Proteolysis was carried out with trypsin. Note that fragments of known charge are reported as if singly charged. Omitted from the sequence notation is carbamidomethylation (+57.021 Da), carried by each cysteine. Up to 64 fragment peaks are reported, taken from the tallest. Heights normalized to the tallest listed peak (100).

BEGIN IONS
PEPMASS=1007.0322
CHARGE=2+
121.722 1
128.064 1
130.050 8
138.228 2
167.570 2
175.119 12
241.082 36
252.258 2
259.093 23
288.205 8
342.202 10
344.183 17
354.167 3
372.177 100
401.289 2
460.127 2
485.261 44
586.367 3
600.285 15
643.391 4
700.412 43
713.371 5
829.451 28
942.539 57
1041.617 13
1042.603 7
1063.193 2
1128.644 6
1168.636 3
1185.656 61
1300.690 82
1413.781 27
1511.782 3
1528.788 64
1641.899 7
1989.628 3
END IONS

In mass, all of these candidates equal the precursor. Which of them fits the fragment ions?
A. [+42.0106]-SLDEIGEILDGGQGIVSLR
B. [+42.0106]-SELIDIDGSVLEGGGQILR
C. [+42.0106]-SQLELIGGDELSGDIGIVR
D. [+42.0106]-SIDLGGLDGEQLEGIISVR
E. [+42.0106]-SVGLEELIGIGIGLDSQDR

B

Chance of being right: 0.99
Annotated peaks:
* 372.177 = b3
* 1300.690 = y13
* 1528.788 = y15
* 1185.656 = y12
* 942.539 = y9
* 485.261 = b4
* 700.412 = y7
* 241.082 = b2-H2O
* 829.451 = y8
* 1413.781 = y14
* 259.093 = b2
* 344.183 = a3
* 600.285 = b5
* 1041.617 = y10
* 175.119 = y1
* 342.202 = internal LID
* 288.205 = y2
* 130.050 = b1
* 1641.899 = y16
* 1128.644 = y11
* 713.371 = b6
* 643.391 = y6
* 1511.782 = y15-NH3
* 586.367 = y5
* 354.167 = b3-H2O
* 1168.636 = y12-NH3
* 401.289 = y3